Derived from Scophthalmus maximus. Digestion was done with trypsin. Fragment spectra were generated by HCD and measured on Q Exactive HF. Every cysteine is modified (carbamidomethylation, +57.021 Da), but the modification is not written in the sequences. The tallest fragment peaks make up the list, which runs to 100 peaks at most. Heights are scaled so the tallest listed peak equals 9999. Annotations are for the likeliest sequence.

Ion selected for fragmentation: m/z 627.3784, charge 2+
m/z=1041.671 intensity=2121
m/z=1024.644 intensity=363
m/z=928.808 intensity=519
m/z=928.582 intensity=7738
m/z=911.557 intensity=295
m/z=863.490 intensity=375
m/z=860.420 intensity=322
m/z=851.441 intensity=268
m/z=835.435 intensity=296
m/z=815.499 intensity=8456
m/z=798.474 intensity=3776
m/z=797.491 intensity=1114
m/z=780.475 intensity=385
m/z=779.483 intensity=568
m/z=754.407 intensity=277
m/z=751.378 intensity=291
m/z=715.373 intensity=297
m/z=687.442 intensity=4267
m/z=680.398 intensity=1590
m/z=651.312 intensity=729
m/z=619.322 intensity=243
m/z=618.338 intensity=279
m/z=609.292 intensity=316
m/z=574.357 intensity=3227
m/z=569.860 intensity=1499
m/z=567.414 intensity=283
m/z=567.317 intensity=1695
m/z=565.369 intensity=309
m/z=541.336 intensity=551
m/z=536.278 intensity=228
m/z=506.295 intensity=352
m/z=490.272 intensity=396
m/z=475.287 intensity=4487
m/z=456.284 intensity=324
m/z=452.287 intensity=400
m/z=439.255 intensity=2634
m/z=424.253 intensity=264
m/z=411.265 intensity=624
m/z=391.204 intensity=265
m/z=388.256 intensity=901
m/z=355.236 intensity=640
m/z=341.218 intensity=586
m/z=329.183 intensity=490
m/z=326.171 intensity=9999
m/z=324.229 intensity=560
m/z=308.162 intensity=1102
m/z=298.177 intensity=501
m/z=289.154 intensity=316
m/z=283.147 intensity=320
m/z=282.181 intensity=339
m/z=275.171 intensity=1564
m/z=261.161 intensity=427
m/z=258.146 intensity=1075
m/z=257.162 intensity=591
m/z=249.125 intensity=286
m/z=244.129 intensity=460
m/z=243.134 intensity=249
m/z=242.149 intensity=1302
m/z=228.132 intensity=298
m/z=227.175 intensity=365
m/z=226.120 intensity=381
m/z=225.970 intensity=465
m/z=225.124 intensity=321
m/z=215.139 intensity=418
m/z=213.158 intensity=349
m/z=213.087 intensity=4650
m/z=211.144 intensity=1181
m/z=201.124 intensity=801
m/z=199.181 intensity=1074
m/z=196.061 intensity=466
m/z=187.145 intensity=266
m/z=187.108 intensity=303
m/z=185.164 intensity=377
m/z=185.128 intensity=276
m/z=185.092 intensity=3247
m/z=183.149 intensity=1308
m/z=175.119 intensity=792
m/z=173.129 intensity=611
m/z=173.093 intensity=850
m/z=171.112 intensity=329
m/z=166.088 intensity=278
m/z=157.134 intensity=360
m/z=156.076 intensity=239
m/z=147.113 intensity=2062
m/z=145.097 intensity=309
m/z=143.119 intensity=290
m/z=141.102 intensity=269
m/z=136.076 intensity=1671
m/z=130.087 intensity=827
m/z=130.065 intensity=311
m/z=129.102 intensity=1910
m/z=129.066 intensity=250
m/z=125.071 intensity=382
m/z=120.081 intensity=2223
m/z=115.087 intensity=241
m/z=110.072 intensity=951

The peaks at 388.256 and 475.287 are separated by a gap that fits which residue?
The gap amounts to 87.031; the matching residue is serine (S) at residue mass 87.032.

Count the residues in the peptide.
11 residues.

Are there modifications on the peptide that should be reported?
No.

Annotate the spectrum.
- 129.10: y1-18
- 130.09: y1-17
- 147.11: y1
- 173.13: SL-28 internal
- 183.15: PL-28 internal
- 185.09: a2
- 185.16: LV-28 internal
- 187.11: VS internal
- 199.18: LL-28 internal
- 201.12: SL internal
- 211.14: PL internal
- 213.09: b2
- 213.16: LV internal
- 227.18: LL internal
- 242.15: LQ internal
- 257.16: y2-18
- 258.15: y2-17
- 275.17: y2
- 298.18: a3
- 308.16: b3-18
- 324.23: PLL internal
- 326.17: b3
- 329.18: SLQ internal
- 341.22: QLV internal
- 355.24: LLQ internal
- 388.26: y3
- 439.26: b4
- 452.29: PLLQ internal
- 456.28: y8-17^2+
- 475.29: y4
- 565.37: PLLQL internal
- 567.32: b5
- 569.86: y10^2+
- 574.36: y5
- 680.40: b6
- 687.44: y6
- 797.49: y7-18
- 798.47: y7-17
- 815.50: y7
- 911.56: y8-17
- 928.58: y8
- 1024.64: y9-17
- 1041.67: y9

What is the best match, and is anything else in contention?
DPLLQLVSLQK
Reliability: 0.99

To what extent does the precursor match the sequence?
The m/z should be 627.3768 in theory, so the error is +2.5 ppm.

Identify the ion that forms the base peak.
mz=326.171; ion=b3; description=the first 3 residues (DPL), charge 1+

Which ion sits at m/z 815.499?
The peak at m/z 815.499 comes from y7, that is, the last 7 residues (QLVSLQK), charge 1+.